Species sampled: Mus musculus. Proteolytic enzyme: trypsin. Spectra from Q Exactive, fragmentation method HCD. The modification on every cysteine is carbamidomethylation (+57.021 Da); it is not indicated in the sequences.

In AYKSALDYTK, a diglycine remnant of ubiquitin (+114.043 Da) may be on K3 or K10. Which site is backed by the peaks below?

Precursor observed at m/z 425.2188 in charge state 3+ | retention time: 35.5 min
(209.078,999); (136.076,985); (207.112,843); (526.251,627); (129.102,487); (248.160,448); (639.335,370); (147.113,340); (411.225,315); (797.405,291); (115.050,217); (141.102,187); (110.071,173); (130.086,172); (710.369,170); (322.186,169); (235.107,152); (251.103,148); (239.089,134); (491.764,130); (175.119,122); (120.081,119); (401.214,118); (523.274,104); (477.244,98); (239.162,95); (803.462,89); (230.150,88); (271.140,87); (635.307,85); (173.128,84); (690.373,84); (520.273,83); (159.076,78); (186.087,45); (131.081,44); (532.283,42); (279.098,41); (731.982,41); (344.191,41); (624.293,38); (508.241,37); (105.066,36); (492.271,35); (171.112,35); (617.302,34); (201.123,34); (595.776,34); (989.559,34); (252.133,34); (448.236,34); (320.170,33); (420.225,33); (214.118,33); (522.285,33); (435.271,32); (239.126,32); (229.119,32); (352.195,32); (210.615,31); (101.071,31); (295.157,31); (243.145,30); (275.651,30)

A modification at K3 accounts for y2 at 248.160, y4 at 526.251 and y5 at 639.335, whereas one at K10 does not. Site: K3. Peptide: AYK[GG]SALDYTK.

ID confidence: very high, 99%
Fragment matches: 136.08 imm Y | 207.11 a2 | 526.25 y4 | 129.10 y1-H2O | 248.16 y2 | 639.34 y5 | 147.11 y1 | 411.23 y3 | 797.41 y7 | 130.09 y1-NH3 | 710.37 y6 | 235.11 b2 | 251.10 internal-DY-CO | 401.21 internal-K[GG]SA | 477.24 b3 | 230.15 y2-H2O | 520.27 y8^2+ | 159.08 internal-SA | 131.08 internal-SA-CO | 279.10 internal-DY | 508.24 y4-H2O | 617.30 b5-H2O | 201.12 internal-LD-CO | 320.17 y5^2+ | 239.13 b3^2+ | 229.12 internal-LD